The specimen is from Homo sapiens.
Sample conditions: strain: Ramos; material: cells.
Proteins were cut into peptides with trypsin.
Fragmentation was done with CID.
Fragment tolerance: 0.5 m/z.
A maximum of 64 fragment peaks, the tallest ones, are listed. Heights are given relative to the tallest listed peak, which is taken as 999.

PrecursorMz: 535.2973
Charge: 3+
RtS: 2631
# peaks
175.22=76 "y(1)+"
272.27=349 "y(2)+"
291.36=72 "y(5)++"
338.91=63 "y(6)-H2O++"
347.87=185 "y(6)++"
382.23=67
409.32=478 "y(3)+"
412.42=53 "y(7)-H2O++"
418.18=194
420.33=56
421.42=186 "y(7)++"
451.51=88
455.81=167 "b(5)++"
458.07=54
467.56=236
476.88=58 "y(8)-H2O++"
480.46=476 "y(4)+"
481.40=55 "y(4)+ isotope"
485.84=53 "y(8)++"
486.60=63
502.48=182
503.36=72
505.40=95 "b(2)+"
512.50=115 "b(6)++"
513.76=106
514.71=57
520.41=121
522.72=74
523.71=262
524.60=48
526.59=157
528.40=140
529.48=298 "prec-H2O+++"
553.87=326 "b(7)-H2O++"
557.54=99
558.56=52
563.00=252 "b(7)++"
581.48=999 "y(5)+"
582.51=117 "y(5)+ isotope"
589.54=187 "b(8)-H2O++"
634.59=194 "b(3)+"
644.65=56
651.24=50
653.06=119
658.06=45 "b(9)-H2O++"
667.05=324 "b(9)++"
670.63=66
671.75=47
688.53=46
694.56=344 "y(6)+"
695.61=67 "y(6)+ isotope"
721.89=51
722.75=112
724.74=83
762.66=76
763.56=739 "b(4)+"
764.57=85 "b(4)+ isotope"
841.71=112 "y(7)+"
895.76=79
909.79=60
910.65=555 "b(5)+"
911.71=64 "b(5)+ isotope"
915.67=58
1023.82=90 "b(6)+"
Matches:
1. [TMTpro]-LSEEFLTAHPR	very high
Modified residues: a TMTpro tag on the N-terminus
Elemental formula: C66[13C]7H115N17[15N]2O21
Error: +0.6 ppm
Intensity explained: 71%
Bond coverage: 9 of 10
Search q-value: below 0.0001
Taxon: Homo sapiens
Measured neutral mass: 1602.870 Da